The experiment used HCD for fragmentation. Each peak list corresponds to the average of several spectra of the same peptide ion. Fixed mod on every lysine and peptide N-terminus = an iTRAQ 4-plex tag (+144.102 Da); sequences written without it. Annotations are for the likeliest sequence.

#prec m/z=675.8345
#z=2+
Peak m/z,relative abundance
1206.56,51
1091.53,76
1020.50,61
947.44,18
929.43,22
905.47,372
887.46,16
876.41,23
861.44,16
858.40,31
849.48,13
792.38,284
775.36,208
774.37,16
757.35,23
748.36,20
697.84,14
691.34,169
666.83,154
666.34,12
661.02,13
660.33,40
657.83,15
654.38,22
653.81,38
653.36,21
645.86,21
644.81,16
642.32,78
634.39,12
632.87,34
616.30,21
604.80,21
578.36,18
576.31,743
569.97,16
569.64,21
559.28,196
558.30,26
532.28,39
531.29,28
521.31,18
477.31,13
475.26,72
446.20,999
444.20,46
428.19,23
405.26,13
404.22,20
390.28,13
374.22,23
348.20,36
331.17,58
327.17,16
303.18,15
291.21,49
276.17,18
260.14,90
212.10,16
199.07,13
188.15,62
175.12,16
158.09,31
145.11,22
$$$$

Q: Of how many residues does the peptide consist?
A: Its length is 11 residues.

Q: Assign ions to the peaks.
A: 145.11 intact tag | 158.09 y1-NH3 | 175.12 y1 | 260.14 b1 | 276.17 y2 | 303.18 a2 | 331.17 b2 | 404.22 y3 | 428.19 b3-H2O | 446.20 b3 | 475.26 y4 | 531.29 a4 | 558.30 y5-H2O | 559.28 b4 | 576.31 y5 | 642.32 b5-H2O | 660.33 b5 | 666.83 p-H2O^2 | 691.34 y6 | 757.35 b6-H2O | 775.36 b6 | 792.38 y7 | 858.40 b7-H2O | 876.41 b7 | 887.46 y8-H2O | 905.47 y8 | 929.43 b8-H2O | 947.44 b8 | 1020.50 y9 | 1091.53 y10

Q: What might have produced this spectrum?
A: DADLTDTAQTR
Confidence in the match: high, 99%
Lower-ranked matches: nothing close

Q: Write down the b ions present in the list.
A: b1, b2, b3, b4, b5, b6, b7 and b8.

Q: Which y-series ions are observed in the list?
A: y1, y2, y3, y4, y5, y6, y7, y8, y9 and y10.

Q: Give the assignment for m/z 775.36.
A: At m/z 775.36 the ion is b6, which denotes the first 6 residues (DADLTD), charge 1+.